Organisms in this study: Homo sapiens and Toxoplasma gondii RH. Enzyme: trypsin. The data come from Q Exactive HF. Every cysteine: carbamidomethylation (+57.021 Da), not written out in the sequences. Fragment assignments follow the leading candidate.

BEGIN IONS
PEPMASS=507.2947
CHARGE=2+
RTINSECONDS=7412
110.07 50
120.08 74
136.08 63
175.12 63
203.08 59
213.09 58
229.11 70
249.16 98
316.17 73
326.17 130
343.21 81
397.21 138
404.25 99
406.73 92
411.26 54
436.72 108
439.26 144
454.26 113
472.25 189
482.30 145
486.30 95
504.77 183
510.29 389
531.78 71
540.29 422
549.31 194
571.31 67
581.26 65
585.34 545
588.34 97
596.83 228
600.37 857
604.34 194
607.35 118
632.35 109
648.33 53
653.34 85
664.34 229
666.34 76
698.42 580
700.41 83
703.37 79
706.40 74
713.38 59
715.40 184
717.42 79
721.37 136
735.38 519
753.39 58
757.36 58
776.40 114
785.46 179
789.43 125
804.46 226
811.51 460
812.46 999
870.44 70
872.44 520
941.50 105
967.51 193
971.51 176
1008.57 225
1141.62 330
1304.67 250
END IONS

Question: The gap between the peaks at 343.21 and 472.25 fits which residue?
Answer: A difference of 129.04 is observed; it matches glutamate (E), residue mass 129.04.

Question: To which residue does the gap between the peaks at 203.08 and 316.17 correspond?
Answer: Spacing 113.09 -> leucine or isoleucine (L/I), residue mass 113.08.

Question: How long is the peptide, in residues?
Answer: Residue count: 9.

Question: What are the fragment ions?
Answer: 175.12 y1, 203.08 b2, 316.17 b3, 343.21 y3, 472.25 y4, 585.34 y5, 698.42 y6, 811.51 y7

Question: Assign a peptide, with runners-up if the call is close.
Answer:
  AMLLLEAPR, 99%
Probably mixed in: APLDIPVPDPVKEK/3 at m/z 506.63, with 397.21 b4, 404.25 y3, 510.29 b5, 600.37 y5, 607.35 b6, 715.40 y6, 812.46 y7, 1008.57 y9